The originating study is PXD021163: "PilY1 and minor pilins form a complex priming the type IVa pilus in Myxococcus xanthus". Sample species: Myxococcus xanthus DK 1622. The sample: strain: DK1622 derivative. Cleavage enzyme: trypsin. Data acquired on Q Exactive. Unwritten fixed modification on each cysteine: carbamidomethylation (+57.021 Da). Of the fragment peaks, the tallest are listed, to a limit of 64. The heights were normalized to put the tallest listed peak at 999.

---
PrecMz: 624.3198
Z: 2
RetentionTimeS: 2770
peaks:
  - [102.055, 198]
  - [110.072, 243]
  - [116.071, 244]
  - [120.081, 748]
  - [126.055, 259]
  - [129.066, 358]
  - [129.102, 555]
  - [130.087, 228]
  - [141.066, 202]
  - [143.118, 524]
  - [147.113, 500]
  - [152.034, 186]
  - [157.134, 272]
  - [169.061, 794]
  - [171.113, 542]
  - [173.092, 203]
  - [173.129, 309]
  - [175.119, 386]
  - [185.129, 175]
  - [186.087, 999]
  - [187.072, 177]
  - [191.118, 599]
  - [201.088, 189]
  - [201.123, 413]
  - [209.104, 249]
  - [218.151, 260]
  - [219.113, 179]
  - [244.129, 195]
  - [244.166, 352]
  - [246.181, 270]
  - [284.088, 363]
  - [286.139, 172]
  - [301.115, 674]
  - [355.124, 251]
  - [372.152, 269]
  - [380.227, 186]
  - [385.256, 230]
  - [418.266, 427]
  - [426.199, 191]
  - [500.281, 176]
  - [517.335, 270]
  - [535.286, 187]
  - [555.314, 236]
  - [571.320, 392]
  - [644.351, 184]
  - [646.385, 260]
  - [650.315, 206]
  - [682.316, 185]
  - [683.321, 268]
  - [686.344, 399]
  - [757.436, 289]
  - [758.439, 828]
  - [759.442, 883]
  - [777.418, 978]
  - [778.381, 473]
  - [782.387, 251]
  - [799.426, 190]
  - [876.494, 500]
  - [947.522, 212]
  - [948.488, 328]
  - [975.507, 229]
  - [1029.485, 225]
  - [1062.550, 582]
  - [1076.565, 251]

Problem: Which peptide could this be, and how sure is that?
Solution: GQDAVMEVSLAK
Probability correct: 99%
Competing matches: none in contention

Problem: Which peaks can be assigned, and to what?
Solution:
ion	m/z
b2	186.087
y7	777.418
b2-NH3	169.061
b3	301.115
y10	1062.550
y1-H2O	129.102
y1	147.113
y8	876.494
y4	418.266
y2-NH3	201.123
b3-NH3	284.088
y5	517.335
b4	372.152
y2	218.151
b4-NH3	355.124
y1-NH3	130.087
y9	947.522
E immonium	102.055
int. DAV	286.139
Probable second peptide in the scan: AFDDLDAPVER, charge 2, m/z 624.30; its peaks: y1 175.119, b2 219.113, y4 500.281, y5 571.320, y6 686.344, y9 1029.485